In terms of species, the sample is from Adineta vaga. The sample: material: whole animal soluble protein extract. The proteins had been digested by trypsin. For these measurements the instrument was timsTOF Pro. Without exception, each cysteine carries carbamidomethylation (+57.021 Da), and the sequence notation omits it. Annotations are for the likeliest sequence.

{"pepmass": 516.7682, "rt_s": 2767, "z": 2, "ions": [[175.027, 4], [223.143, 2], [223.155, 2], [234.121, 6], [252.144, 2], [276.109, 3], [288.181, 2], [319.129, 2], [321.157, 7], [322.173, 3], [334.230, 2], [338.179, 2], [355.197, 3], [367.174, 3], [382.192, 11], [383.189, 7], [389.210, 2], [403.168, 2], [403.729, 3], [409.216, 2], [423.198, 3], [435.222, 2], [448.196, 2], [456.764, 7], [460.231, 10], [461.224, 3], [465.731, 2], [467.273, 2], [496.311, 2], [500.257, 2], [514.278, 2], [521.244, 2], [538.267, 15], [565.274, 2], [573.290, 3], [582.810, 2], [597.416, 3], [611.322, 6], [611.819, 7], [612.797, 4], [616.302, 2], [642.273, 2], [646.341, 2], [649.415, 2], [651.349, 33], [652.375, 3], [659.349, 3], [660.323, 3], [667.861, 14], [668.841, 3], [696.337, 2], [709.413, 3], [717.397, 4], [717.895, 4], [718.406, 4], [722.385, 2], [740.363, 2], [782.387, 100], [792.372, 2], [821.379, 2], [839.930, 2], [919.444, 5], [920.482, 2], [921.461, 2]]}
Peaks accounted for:
a(2) 223.155
y(2)-NH3 321.157
y(2) 338.179
b(3) 382.192
y(6)-NH3++ 383.189
y(3) 409.216
y(7)++ 460.231
y(4)-NH3 521.244
y(4) 538.267
y(5) 651.349
y(6) 782.387
y(7) 919.444
Best match: LHMIEAYR (0.99)
Mods: none
Precursor error: -0.4 ppm
Explained intensity: 55%
Bond coverage: 6 of 7
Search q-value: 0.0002
Neutral mass: 1031.522 Da
Termini: one end was not made by the enzyme
Residues the ladder does not order: Y7-R8